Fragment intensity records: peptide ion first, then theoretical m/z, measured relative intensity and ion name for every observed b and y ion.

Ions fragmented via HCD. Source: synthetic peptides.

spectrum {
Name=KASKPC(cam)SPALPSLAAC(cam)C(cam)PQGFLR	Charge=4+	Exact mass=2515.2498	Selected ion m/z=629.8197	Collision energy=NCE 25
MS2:
288.203:16 <y2>; 359.206:34 <y6++>;
439.221:20 <y7++>; 446.580:16 <b13+++>;
470.259:46 <b14+++>; 492.293:13 <y4>;
493.938:23 <b15+++>; 519.236:29 <y8++>;
520.781:22 <b10++>; 554.755:11 <y9++>;
590.273:15 <y10++>; 612.824:72 <b12++>;
669.366:49 <b13++>; 704.884:67 <b14++>;
717.404:100 <y6>; 740.403:59 <b15++>;
759.382:13 <b7>; 820.418:19 <b16++>;
877.435:45 <y7>; 900.434:12 <b17++>;
1037.466:47 <y8>; 1040.556:9 <b10>;
1108.503:18 <y9>; 1179.540:7 <y10>
}

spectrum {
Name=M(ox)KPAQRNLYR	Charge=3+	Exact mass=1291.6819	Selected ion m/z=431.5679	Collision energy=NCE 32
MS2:
175.119:14 <y1>; 276.138:2 <b2>;
425.238:3 <y6++>; 460.757:5 <y7++>;
509.283:100 <y8++>; 565.309:3 <y4>;
573.331:6 <y9++>
}

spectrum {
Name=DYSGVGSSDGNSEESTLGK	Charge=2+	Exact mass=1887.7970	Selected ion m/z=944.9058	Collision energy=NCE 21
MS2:
147.113:3 <y1>; 204.134:31 <y2>;
279.098:11 <b2>; 317.218:9 <y3>;
366.130:8 <b3>; 418.266:9 <y4>;
423.151:24 <b4>; 505.298:15 <y5>;
522.219:56 <b5>; 579.241:15 <b6>;
634.341:11 <y6>; 666.273:13 <b7>;
684.300:5 <y14++>; 733.834:15 <y15++>;
753.305:5 <b8>; 762.345:34 <y16++>;
805.861:56 <y17++>; 850.415:11 <y8>;
868.332:6 <b9>; 887.392:6 <y18++>;
964.458:7 <y9>; 1021.480:18 <y10>;
1136.507:18 <y11>; 1223.539:23 <y12>;
1310.571:22 <y13>; 1367.592:100 <y14>;
1466.661:7 <y15>; 1523.682:9 <y16>
}

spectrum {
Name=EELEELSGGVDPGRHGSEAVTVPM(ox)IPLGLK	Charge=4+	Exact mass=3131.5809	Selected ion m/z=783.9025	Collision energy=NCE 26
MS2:
147.113:4 <y1>; 259.092:16 <b2>;
264.181:1 <y5++>; 317.218:2 <y3>;
372.177:7 <b3>; 442.767:100 <y8++>;
492.302:6 <y9++>; 501.219:2 <b4>;
527.355:15 <y5>; 630.262:2 <b5>;
640.439:4 <y6>; 659.031:1 <y19+++>;
697.374:2 <y20+++>; 743.346:3 <b6>;
787.475:5 <y7>; 797.421:3 <y24+++>;
803.379:3 <b15++>; 830.378:2 <b7>;
835.116:2 <y25+++>; 878.130:2 <y26+++>;
884.527:71 <y8>; 921.144:2 <y27+++>;
939.464:2 <b27+++>; 939.927:3 <b18++>;
958.839:4 <y28+++>; 975.445:8 <b19++>;
983.596:3 <y9>; 988.043:3 <y19++>;
1024.980:8 <b20++>; 1075.503:11 <b21++>;
1084.643:4 <y10>; 1125.038:7 <b22++>;
1158.516:4 <b11>
}

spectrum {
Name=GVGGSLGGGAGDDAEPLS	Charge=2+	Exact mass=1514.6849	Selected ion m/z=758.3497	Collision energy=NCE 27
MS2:
219.134:7 <y2>; 271.140:2 <b4>;
316.187:100 <y3>; 358.172:1 <b5>;
445.229:2 <y4>; 471.256:4 <b6>;
528.278:1 <b7>; 585.299:1 <b8>;
642.321:1 <b9>; 713.358:4 <b10>;
885.406:5 <b12>; 988.422:2 <y11>;
1000.433:7 <b13>; 1045.443:2 <y12>;
1071.470:9 <b14>; 1200.513:72 <b15>
}

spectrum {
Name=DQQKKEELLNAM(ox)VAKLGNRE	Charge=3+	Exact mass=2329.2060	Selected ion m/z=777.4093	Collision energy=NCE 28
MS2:
148.060:20 <y1>; 244.093:54 <b2>;
372.151:21 <b3>; 394.225:11 <y7++>;
418.204:11 <y3>; 475.226:63 <y4>;
500.259:14 <b8++>; 517.277:13 <y9++>;
552.795:31 <y10++>; 588.310:68 <y5>;
609.817:23 <y11++>; 613.822:17 <b10++>;
628.341:14 <b5>; 649.341:9 <b11++>;
666.359:23 <y12++>; 716.405:45 <y6>;
722.901:22 <y13++>; 757.384:24 <b6>;
772.393:80 <b13++>; 787.442:100 <y7>;
851.943:44 <y15++>; 871.959:17 <b15++>;
886.510:32 <y8>; 915.991:64 <y16++>;
928.501:20 <b16++>; 980.038:38 <y17++>;
1033.546:20 <y9>; 1112.595:15 <b9>;
1218.626:12 <y11>
}

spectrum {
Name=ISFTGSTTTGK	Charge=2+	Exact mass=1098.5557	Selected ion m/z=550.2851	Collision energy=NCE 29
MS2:
147.113:2 <y1>; 201.123:56 <b2>;
204.134:8 <y2>; 305.182:12 <y3>;
348.192:3 <b3>; 376.693:3 <y8++>;
406.230:11 <y4>; 449.239:6 <b4>;
450.227:16 <y9++>; 493.743:1 <y10++>;
506.261:1 <b5>; 507.277:10 <y5>;
594.309:15 <y6>; 651.331:100 <y7>;
752.378:100 <y8>; 899.447:94 <y9>;
986.479:88 <y10>
}

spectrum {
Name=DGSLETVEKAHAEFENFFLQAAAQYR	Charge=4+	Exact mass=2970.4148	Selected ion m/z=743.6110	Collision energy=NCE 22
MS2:
175.119:7 <y1>; 260.088:2 <b3>;
269.143:1 <y4++>; 304.661:3 <y5++>;
338.182:15 <y2>; 340.180:7 <y6++>;
404.209:25 <y7++>; 460.751:20 <y8++>;
466.241:19 <y3>; 502.214:4 <b5>;
534.285:5 <y9++>; 537.278:61 <y4>;
586.604:8 <b16+++>; 603.262:3 <b6>;
608.315:100 <y5>; 635.627:16 <b17+++>;
679.352:97 <y6>; 684.326:7 <b13++>;
684.650:25 <b18+++>; 702.330:4 <b7>;
722.344:39 <b19+++>; 765.031:14 <b20+++>;
788.710:51 <b21+++>; 790.394:9 <y20+++>;
807.411:72 <y7>; 812.389:8 <b22+++>;
822.381:4 <b15++>; 831.373:4 <b8>;
879.402:46 <b16++>; 920.495:27 <y8>;
933.796:3 <y24+++>; 952.937:96 <b17++>;
1026.471:84 <b18++>; 1067.563:3 <y9>;
1083.013:26 <b19++>; 1147.042:6 <b20++>;
1182.561:2 <b21++>
}

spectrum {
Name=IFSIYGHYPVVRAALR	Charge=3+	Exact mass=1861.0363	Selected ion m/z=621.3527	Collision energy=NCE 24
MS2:
175.119:2 <y1>; 261.160:25 <b2>;
348.192:13 <b3>; 441.288:7 <y8++>;
461.276:3 <b4>; 522.819:8 <y9++>;
589.306:2 <b10++>; 591.349:17 <y10++>;
619.859:57 <y11++>; 624.339:3 <b5>;
681.361:2 <b6>; 701.391:82 <y12++>;
757.933:15 <y13++>; 801.449:100 <y14++>;
818.420:5 <b7>; 844.470:2 <b15++>;
874.983:15 <y15++>
}

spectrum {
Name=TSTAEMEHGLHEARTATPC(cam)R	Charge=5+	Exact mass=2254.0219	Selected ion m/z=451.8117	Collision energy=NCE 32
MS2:
175.119:22 <y1>; 189.087:26 <b2>;
216.605:2 <y3++>; 335.150:6 <y2>;
400.196:11 <y10+++>; 432.202:19 <y3>;
456.898:10 <y12+++>; 466.740:47 <y8++>;
502.585:50 <y13+++>; 531.261:30 <y9++>;
533.250:3 <y4>; 545.599:11 <y14+++>;
589.279:29 <y15+++>; 599.791:38 <y10++>;
604.287:3 <y5>; 632.293:34 <y16+++>;
655.972:43 <y17+++>; 684.844:100 <y12++>;
705.335:8 <y6>; 753.373:44 <y13++>;
817.894:18 <y14++>; 883.415:13 <y15++>
}

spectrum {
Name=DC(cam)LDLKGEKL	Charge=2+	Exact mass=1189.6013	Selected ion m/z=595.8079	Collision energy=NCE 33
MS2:
132.102:9 <y1>; 260.197:20 <y2>;
276.065:100 <b2>; 344.224:1 <y6++>;
389.149:13 <b3>; 389.239:2 <y3>;
401.737:2 <y7++>; 446.261:20 <y4>;
458.279:5 <y8++>; 504.176:20 <b4>;
530.261:4 <b9++>; 538.294:18 <y9++>;
574.356:18 <y5>; 617.260:4 <b5>;
687.440:17 <y6>; 745.355:1 <b6>;
802.467:30 <y7>; 915.551:25 <y8>;
931.419:9 <b8>; 1059.514:1 <b9>;
1075.582:1 <y9>
}

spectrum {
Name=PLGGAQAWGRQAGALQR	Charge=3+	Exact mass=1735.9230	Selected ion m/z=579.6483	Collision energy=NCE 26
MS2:
175.119:1 <y1>; 211.144:10 <b2>;
268.166:1 <b3>; 325.187:1 <b4>;
396.224:1 <b5>; 450.262:1 <y8++>;
478.773:2 <y9++>; 497.764:1 <b10++>;
524.283:1 <b6>; 544.320:1 <y5>;
561.794:1 <b11++>; 571.812:3 <y10++>;
595.320:1 <b7>; 597.312:1 <b12++>;
607.331:4 <y11++>; 615.357:1 <y6>;
671.360:5 <y12++>; 706.879:3 <y13++>;
735.390:6 <y14++>; 743.416:1 <y7>;
763.900:100 <y15++>; 781.399:1 <b8>;
820.442:30 <y16++>
}